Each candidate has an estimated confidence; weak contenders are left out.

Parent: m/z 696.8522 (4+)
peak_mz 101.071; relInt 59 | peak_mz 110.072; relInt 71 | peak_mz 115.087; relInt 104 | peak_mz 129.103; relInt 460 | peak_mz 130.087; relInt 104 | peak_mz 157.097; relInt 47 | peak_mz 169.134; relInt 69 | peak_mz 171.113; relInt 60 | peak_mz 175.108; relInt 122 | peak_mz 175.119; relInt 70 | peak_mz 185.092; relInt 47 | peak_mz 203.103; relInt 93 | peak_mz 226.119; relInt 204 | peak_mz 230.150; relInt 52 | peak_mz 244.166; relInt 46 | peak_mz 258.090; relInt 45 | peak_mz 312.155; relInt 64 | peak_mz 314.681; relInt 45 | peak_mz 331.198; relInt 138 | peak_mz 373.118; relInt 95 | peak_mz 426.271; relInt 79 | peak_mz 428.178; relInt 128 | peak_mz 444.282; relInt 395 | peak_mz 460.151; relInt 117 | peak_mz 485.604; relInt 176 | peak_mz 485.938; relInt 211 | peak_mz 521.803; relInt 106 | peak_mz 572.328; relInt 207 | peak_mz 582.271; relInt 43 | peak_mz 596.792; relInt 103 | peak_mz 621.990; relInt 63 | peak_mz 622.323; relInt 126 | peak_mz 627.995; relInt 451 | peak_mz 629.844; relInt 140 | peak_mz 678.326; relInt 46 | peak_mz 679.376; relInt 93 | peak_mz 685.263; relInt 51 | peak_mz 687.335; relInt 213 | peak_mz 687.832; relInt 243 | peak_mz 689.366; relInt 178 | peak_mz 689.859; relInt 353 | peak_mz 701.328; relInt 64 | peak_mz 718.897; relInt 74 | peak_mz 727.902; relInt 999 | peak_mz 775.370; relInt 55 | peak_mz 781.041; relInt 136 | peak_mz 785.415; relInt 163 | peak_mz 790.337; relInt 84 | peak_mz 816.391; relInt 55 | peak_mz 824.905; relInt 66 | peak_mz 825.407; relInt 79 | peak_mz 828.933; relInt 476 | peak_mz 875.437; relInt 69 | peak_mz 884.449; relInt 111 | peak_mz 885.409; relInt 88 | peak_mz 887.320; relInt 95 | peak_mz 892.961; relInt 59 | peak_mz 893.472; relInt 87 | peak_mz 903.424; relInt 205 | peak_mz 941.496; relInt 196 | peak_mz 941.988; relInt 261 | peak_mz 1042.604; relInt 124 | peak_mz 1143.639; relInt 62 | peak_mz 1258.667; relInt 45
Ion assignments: 244.166 (y2), 1042.604 (y9), 521.803 (y9^2+), 1143.639 (y10), 572.328 (y10^2+), 1258.667 (y11), 629.844 (y11^2+), 679.376 (y12^2+), 727.902 (y13^2+), 485.604 (y13^3+), 785.415 (y14^2+), 828.933 (y15^2+), 892.961 (y16^2+), 941.496 (y17^2+), 627.995 (y17^3+), 781.041 (y21^3+), 203.103 (b2), 331.198 (b3), 444.282 (b4), 816.391 (b7), 903.424 (b8), 129.103 (y1-18), 130.087 (y1-17), 718.897 (y13-18^2+), 884.449 (y16-17^2+), 185.092 (b2-18), 157.097 (b3-18^2+), 426.271 (b4-18), 885.409 (b8-18), 175.108 (a2), 226.119 (int PQ), 230.150 (int TK), 258.090 (int PC[+57.0215]), 312.155 (int DPV), 373.118 (int PC[+57.0215]D), 428.178 (int DSPQ), 460.151 (int PC[+57.0215]DS), 685.263 (int PC[+57.0215]DSPQ), 101.071 (Q immonium), 485.938 (y13^3+ M+1)
Assignment: TTKIPC[+57.0215]DSPQSDPVDTPTSTKQRPK (confidence 99%)
PTMs: carbamidomethylation on C6; Mass error: +1.3 ppm; Cleavages seen: 14 of 24; Protein match: Proliferation marker protein Ki-67 (MKI67, P46013)

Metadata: The origin of the sample is Homo sapiens. Experimental condition: strain: K562; material: nuclear fraction; extract: total protein; method: nanoLC-MS/MS Q Exactive Plus, data-dependent. Digestion was done with trypsin. Fragmentation used: HCD.